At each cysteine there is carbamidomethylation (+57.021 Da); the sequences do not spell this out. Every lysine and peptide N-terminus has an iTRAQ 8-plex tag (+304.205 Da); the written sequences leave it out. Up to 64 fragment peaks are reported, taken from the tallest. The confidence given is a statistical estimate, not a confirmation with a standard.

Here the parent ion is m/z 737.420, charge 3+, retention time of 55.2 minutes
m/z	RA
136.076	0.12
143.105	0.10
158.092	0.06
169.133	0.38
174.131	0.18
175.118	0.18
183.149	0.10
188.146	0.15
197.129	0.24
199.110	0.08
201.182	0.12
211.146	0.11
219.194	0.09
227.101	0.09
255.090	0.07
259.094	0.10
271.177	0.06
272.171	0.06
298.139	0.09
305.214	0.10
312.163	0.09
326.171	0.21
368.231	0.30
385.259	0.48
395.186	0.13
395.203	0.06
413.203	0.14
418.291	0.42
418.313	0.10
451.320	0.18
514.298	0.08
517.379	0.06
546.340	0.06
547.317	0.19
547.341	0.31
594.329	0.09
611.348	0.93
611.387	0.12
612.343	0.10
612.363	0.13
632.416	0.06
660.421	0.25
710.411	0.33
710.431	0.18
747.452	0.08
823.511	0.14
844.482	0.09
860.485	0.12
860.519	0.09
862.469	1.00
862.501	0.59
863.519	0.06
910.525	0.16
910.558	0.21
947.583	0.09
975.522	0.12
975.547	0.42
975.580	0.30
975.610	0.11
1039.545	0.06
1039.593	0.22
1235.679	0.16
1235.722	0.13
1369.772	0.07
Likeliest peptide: LELSDIPVESLVPEPLR
ID confidence: very strong
Competing matches: none
Monoisotopic mass: 2209.2513 Da
Backbone bonds with an ion: 14 of 16
Neutral mass: 2209.238 Da
Residues whose order the peaks leave open: P7-V8, P15-L16
Fragment ions: 862.469 = b5, 611.348 = y5, 385.259 = y3, 418.291 = b1, 169.133 = internal PV-CO, 710.411 = y6, 547.341 = b2, 975.580 = b6, 368.231 = y3-NH3, 660.421 = b3, 197.129 = internal PV, 1039.593 = y9, 326.171 = internal DIP, 175.118 = y1, 910.525 = y8, 1235.679 = y11, 413.203 = internal SDIP, 823.511 = y7, 305.214 = tag ion, 227.101 = internal PE, 594.329 = y5-NH3, 844.482 = b5-H2O, 514.298 = y4, 747.452 = b4, 1369.772 = b10-H2O, 158.092 = y1-NH3, 271.177 = y2-NH3

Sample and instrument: Taxon: Arachis hypogaea. Recorded for this sample: run type: fraction series; material: shell; extract: high-pH reversed-phase peptide fraction; itraq channels: mixed treatment conditions. The digest was prepared with trypsin. Measured on TripleTOF 5600.